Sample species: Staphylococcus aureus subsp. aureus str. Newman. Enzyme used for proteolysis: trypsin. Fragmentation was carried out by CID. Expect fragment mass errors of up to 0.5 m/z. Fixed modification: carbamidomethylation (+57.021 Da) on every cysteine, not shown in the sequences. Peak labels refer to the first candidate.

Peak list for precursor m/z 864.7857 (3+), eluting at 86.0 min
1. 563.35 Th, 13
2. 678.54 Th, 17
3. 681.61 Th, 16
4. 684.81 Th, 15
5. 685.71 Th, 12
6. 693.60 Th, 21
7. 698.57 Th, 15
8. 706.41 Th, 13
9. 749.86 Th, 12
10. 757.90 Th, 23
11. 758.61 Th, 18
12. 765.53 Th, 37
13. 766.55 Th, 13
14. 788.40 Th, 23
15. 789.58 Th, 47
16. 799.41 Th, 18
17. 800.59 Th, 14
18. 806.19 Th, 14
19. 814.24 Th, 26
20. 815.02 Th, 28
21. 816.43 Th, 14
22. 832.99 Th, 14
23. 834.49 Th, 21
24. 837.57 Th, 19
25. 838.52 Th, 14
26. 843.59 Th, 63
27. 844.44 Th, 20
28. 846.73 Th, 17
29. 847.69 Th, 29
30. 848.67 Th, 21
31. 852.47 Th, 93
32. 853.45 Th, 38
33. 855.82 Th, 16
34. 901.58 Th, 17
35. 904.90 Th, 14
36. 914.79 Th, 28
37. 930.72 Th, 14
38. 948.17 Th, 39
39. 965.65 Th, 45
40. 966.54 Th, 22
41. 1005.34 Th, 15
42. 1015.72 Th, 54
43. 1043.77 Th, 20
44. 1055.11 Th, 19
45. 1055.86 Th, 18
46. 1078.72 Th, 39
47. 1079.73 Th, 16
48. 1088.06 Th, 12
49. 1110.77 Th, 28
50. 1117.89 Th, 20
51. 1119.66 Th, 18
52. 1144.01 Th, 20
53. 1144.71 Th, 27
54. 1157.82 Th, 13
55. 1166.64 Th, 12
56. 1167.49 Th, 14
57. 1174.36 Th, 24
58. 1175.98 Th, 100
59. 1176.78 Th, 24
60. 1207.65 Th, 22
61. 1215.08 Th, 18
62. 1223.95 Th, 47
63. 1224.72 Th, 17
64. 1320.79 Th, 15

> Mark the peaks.
563.35 = y5, 678.54 = y6, 765.53 = y7, 852.47 = y8, 965.65 = y9, 1078.72 = y10, 1320.79 = y12, 789.58 = y14(2+), 948.17 = y17(2+), 1055.11 = y19(2+), 1175.98 = y21(2+), 698.57 = b6, 1144.71 = b10, 693.60 = b12(2+), 914.79 = b16(2+), 1117.89 = b20(2+), 1174.36 = b21(2+), 1223.95 = b22(2+), 834.49 = y8-H2O, 1015.72 = b18(2+) or b9, 766.55 = y7 M+1, 853.45 = y8 M+1, 966.54 = y9 M+1, 1079.73 = y10 M+1

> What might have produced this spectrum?
NKLQTLSDDEKLELLSSDGM[Oxidation]LVK (prob. 0.99)

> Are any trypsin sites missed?
Cleavage did not occur after K2 and K11; the total is 2.

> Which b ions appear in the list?
b6, b10, b12, b16, b20, b21 and b22.

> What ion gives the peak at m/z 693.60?
For m/z 693.60, the assignment is b12(2+): the first 12 residues (NKLQTLSDDEKL), charge 2+.